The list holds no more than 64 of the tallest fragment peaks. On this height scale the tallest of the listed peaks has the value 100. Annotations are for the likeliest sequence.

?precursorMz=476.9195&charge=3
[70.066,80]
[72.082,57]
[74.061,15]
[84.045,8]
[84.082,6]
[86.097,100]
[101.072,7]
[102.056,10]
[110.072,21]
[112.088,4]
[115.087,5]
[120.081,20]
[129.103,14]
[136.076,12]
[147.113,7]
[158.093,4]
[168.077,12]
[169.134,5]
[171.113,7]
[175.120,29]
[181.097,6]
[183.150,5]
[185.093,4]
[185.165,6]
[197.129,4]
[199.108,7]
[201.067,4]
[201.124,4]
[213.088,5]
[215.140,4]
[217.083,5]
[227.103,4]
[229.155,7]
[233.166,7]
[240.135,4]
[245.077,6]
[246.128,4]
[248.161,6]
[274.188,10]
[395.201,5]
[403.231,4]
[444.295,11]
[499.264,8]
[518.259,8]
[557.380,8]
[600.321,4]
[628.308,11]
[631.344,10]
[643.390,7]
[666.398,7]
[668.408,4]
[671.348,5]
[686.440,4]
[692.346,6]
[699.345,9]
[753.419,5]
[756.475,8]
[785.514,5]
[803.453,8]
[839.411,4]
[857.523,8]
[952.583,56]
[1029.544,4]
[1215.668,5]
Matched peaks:
* 72.08 = imm V
* 84.05 = imm E-H2O
* 86.10 = imm L/I
* 102.06 = imm E
* 112.09 = imm R-NH3
* 158.09 = y1-NH3
* 175.12 = y1
* 274.19 = y2
* 403.23 = y3
* 499.26 = b5
* 518.26 = y4
* 628.31 = b6
* 631.34 = y5
* 671.35 = a7
* 699.35 = b7
Leading candidate: RAGVDEAVLDEVR
Conf.: high, 99%
Elemental formula: C59H101N19O22
Calculated mass: 1427.7369 Da
Mass error: -0.1 ppm
Share of listed intensity explained: 37%
Cleavages seen: 8 of 12
Protein: Serine-protein kinase RsbW (rsbW2, A0ABY3Z1J7)
Protein positions: 28-40

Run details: The sample is from Streptomyces rimosus subsp. rimosus. The sample: material: cells. Protease for the digest: trypsin. The instrument in this experiment was Q Exactive HF. Fragment peaks have been charge-reduced to 1+ wherever their charge could be determined.